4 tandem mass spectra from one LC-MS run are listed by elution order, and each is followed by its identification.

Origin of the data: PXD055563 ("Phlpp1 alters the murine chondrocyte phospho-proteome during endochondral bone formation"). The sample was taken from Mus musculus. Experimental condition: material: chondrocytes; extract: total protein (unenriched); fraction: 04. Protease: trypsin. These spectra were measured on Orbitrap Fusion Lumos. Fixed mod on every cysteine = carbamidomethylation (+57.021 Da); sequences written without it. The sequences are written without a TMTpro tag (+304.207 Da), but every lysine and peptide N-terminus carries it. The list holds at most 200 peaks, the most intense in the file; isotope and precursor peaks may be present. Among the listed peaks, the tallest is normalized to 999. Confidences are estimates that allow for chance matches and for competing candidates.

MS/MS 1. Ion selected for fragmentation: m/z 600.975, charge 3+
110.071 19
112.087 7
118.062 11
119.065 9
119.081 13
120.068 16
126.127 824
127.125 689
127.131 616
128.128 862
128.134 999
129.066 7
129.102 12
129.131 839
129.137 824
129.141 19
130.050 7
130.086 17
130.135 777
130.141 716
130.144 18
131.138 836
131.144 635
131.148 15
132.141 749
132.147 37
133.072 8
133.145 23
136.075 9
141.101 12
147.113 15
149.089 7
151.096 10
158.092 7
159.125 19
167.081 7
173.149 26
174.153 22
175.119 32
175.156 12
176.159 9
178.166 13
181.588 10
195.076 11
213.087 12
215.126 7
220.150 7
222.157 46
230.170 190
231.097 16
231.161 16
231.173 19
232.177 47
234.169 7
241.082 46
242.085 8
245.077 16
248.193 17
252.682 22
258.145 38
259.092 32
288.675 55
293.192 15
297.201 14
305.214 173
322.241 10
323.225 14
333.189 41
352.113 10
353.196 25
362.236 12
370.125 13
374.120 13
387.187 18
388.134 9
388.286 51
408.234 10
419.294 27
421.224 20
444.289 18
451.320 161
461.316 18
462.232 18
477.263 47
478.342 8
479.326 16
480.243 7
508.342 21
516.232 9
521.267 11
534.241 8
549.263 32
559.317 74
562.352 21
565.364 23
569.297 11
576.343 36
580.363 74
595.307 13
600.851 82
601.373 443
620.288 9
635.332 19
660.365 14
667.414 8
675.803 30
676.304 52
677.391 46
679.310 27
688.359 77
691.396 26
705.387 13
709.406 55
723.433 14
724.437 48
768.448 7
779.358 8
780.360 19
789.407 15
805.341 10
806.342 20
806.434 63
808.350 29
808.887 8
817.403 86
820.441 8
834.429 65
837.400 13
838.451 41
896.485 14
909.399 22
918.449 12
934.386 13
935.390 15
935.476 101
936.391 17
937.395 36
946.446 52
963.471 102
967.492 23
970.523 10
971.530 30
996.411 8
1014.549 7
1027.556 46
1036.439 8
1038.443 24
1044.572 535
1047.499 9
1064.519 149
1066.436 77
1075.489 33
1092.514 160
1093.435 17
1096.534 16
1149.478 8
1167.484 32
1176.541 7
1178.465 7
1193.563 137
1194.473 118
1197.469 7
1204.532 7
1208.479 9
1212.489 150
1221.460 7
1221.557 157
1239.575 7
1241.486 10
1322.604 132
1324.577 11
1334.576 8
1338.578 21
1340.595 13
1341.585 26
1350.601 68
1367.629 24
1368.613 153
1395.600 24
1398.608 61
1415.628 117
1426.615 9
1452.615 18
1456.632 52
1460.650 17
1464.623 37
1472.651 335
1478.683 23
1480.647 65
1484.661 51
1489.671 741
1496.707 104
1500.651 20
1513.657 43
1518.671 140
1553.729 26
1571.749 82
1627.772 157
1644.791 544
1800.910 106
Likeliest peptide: RDEEEEEEK (very high, 99%)
Molecular formula: C62[13C]14H123N15[15N]4O30 | Theoretical neutral mass: 1799.9034 Da
Labelled peaks: 451.320 -> y1; 580.363 -> y2; 709.406 -> y3; 838.451 -> y4; 967.492 -> y5; 1096.534 -> y6; 1340.595 -> y8; 461.316 -> b1; 231.161 -> b1++; 576.343 -> b2; 288.675 -> b2++; 705.387 -> b3; 353.196 -> b3++; 834.429 -> b4; 963.471 -> b5; 1092.514 -> b6; 1221.557 -> b7; 1350.601 -> b8; 675.803 -> b8++; 562.352 -> y2-H2O; 691.396 -> y3-H2O; 820.441 -> y4-H2O; 1322.604 -> y8-H2O; 559.317 -> b2-NH3; 688.359 -> b3-NH3; 817.403 -> b4-NH3; 946.446 -> b5-NH3; 1075.489 -> b6-NH3; 1204.532 -> b7-NH3; 677.391 -> a3; 806.434 -> a4; 935.476 -> a5; 1064.519 -> a6; 1193.563 -> a7; 1800.910 -> parent; 370.125 -> EEE-H2O internal; 374.120 -> DEE internal; 388.134 -> EEE internal; 112.087 -> imm R-NH3; 305.214 -> intact tag; 126.127 -> tag reporter; 127.125 -> tag reporter; 127.131 -> tag reporter; 128.128 -> tag reporter; 128.134 -> tag reporter; 129.131 -> tag reporter; 129.137 -> tag reporter; 129.141 -> tag reporter; 130.135 -> tag reporter; 130.141 -> tag reporter; 130.144 -> tag reporter; 131.138 -> tag reporter; 131.144 -> tag reporter; 131.148 -> tag reporter; 132.141 -> tag reporter; 132.147 -> tag reporter; 133.145 -> tag reporter

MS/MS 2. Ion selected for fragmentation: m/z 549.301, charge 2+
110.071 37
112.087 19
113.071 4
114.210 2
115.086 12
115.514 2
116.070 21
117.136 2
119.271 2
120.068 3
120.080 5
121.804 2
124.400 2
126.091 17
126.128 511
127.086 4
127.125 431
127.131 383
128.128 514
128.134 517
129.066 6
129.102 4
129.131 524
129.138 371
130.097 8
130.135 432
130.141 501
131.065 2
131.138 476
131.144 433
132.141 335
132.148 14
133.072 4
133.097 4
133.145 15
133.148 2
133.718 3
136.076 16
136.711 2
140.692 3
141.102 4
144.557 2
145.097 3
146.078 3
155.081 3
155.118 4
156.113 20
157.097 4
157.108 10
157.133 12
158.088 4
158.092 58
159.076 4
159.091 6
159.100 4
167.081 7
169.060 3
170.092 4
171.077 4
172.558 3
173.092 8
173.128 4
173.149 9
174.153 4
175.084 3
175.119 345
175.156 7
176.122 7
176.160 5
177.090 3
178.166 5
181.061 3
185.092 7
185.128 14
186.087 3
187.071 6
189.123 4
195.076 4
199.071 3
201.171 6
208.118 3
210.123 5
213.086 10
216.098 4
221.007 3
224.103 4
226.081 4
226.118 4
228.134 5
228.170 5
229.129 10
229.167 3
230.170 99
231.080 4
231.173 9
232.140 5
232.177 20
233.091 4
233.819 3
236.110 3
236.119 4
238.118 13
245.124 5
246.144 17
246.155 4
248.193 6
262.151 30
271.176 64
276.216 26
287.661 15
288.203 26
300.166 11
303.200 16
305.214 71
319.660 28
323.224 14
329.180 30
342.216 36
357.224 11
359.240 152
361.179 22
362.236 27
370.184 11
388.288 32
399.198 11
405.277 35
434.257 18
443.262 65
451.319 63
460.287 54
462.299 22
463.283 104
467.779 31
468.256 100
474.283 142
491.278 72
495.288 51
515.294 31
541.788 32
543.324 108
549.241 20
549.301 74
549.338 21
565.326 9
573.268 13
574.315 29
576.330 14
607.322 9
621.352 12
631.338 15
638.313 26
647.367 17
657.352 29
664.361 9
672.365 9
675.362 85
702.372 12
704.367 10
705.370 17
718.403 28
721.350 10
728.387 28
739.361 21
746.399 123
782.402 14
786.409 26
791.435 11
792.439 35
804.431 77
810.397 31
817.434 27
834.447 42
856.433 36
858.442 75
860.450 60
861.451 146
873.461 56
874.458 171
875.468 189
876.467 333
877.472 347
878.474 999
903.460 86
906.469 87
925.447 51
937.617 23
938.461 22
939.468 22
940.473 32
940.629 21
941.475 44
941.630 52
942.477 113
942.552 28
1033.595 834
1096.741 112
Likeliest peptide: GEM[+15.9949]TALR (very high, 99%)
Molecular formula: C39[13C]7H81N11[15N]2O15S | Theoretical neutral mass: 1096.5871 Da
Labelled peaks: 175.119 -> y1; 288.203 -> y2; 359.240 -> y3; 460.287 -> y4; 607.322 -> y5; 362.236 -> b1; 491.278 -> b2; 638.313 -> b3; 739.361 -> b4; 810.397 -> b5; 157.108 -> y1-H2O; 158.092 -> y1-NH3; 271.176 -> y2-NH3; 342.216 -> y3-NH3; 443.262 -> y4-NH3; 543.324 -> y5-CH4SO; 672.365 -> y6-CH4SO; 574.315 -> b3-CH4SO; 675.362 -> b4-CH4SO; 721.350 -> b4-H2O; 746.399 -> b5-CH4SO; 463.283 -> a2; 782.402 -> a5; 549.301 -> parent++; 112.087 -> imm R-NH3; 305.214 -> intact tag; 126.128 -> tag reporter; 127.125 -> tag reporter; 127.131 -> tag reporter; 128.128 -> tag reporter; 128.134 -> tag reporter; 129.131 -> tag reporter; 129.138 -> tag reporter; 130.135 -> tag reporter; 130.141 -> tag reporter; 131.138 -> tag reporter; 131.144 -> tag reporter; 132.141 -> tag reporter; 132.148 -> tag reporter; 133.145 -> tag reporter; 133.148 -> tag reporter; 176.122 -> y1 iso1

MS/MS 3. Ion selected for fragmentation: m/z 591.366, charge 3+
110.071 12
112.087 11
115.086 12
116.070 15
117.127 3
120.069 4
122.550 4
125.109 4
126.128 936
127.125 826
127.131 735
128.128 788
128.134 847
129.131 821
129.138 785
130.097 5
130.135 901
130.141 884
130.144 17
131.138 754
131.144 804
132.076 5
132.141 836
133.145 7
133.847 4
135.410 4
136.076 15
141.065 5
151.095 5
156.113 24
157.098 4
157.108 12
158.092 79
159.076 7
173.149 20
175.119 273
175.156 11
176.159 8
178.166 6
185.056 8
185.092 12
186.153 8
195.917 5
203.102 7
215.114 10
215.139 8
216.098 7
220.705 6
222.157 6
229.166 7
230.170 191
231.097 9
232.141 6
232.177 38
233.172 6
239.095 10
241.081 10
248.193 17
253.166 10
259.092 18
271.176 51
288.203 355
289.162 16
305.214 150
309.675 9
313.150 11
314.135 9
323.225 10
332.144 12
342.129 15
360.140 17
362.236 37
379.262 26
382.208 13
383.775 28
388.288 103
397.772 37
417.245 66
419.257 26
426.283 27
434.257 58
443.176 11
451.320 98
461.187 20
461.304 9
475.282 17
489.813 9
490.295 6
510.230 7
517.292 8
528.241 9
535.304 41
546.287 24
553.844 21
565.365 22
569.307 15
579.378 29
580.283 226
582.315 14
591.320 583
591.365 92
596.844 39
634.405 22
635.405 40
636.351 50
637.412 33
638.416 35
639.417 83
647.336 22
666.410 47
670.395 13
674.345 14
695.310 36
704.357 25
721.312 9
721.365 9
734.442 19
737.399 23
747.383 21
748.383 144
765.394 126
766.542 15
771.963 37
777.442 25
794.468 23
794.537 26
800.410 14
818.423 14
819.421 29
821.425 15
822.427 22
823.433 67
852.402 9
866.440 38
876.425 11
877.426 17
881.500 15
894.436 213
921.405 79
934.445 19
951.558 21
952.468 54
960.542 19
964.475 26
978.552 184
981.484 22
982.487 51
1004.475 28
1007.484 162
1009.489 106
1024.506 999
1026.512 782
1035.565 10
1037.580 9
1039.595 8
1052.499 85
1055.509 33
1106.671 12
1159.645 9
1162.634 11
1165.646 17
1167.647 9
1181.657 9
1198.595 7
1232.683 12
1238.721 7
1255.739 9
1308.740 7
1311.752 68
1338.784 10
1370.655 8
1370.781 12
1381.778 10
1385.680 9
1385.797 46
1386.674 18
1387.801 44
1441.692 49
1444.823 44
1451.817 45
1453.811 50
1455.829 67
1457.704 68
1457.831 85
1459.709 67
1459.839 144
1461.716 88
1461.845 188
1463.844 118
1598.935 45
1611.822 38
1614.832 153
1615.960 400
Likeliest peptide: GKPSQSQK (high, 90%)
Molecular formula: C59[13C]21H137N15[15N]6O22 | Theoretical neutral mass: 1771.0774 Da
Labelled peaks: 451.320 -> y1; 579.378 -> y2; 666.410 -> y3; 794.468 -> y4; 881.500 -> y5; 978.552 -> y6; 362.236 -> b1; 794.537 -> b2; 397.772 -> b2++; 489.813 -> b4++; 1106.671 -> b5; 553.844 -> b5++; 777.442 -> y4-NH3; 960.542 -> y6-H2O; 766.542 -> a2; 591.365 -> parent+++; 305.214 -> intact tag; 126.128 -> tag reporter; 127.125 -> tag reporter; 127.131 -> tag reporter; 128.128 -> tag reporter; 128.134 -> tag reporter; 129.131 -> tag reporter; 129.138 -> tag reporter; 130.135 -> tag reporter; 130.141 -> tag reporter; 130.144 -> tag reporter; 131.138 -> tag reporter; 131.144 -> tag reporter; 132.141 -> tag reporter; 133.145 -> tag reporter
Probable co-eluting peptide: NKPEDYQGGR, charge 3, m/z 591.32; its peaks: 175.119 -> y1; 232.141 -> y2; 289.162 -> y3; 580.283 -> y5; 695.310 -> y6; 921.405 -> y8

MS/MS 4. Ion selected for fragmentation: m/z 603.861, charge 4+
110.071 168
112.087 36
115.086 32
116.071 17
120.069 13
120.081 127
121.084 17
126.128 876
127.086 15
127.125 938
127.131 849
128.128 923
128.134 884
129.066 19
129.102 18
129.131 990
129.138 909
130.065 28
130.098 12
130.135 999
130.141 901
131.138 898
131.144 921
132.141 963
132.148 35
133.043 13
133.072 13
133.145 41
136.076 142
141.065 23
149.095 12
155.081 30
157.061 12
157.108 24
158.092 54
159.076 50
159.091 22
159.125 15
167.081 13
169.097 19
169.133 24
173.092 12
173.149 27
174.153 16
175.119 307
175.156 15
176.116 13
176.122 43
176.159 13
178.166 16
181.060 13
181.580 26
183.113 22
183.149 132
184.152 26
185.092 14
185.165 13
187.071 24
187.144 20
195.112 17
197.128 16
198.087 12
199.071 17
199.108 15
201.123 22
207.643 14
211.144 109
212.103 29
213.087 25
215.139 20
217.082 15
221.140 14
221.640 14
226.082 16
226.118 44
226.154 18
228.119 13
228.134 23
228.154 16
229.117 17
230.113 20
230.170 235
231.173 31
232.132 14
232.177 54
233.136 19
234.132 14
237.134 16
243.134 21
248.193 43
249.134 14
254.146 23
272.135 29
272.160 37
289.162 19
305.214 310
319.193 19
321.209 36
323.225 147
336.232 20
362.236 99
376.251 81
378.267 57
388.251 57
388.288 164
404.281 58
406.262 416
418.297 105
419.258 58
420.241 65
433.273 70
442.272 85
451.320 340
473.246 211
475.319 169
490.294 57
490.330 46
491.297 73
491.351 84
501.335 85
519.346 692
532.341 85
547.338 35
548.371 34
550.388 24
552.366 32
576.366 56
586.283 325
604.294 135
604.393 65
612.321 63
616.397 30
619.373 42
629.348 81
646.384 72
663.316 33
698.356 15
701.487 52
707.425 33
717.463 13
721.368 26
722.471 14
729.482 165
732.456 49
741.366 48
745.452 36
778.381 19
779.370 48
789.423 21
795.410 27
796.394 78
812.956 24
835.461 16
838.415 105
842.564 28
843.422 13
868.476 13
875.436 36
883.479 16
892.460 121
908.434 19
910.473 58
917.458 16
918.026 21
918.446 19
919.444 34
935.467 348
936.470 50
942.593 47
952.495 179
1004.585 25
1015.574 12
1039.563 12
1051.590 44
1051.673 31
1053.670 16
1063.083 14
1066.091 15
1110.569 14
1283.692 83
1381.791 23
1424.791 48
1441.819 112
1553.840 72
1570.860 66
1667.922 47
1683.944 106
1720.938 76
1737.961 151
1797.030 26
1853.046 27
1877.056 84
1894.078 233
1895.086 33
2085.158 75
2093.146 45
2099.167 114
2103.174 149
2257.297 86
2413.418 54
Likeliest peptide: TLPILEGKPPERPSNR (very high, 99%)
Molecular formula: C95[13C]14H184N26[15N]4O30 | Theoretical neutral mass: 2411.4146 Da
Labelled peaks: 175.119 -> y1; 289.162 -> y2; 473.246 -> y4; 629.348 -> y5; 952.495 -> y8; 1441.819 -> y10; 1570.860 -> y11; 1683.944 -> y12; 1797.030 -> y13; 1894.078 -> y14; 406.262 -> b1; 519.346 -> b2; 616.397 -> b3; 729.482 -> b4; 842.564 -> b5; 157.108 -> y1-H2O; 158.092 -> y1-NH3; 272.135 -> y2-NH3; 228.119 -> y4-H2O++; 612.321 -> y5-NH3; 741.366 -> y6-NH3; 838.415 -> y7-NH3; 935.467 -> y8-NH3; 1424.791 -> y10-NH3; 1553.840 -> y11-NH3; 1877.056 -> y14-NH3; 501.335 -> b2-H2O; 378.267 -> a1; 491.351 -> a2; 701.487 -> a4; 619.373 -> EGK internal; 732.456 -> LEGK internal; 942.593 -> PILEGK internal; 112.087 -> imm R-NH3; 305.214 -> intact tag; 126.128 -> tag reporter; 127.125 -> tag reporter; 127.131 -> tag reporter; 128.128 -> tag reporter; 128.134 -> tag reporter; 129.131 -> tag reporter; 129.138 -> tag reporter; 130.135 -> tag reporter; 130.141 -> tag reporter; 131.138 -> tag reporter; 131.144 -> tag reporter; 132.141 -> tag reporter; 132.148 -> tag reporter; 133.145 -> tag reporter; 176.122 -> y1 iso1; 936.470 -> y8-NH3 iso1; 1895.086 -> y14 iso1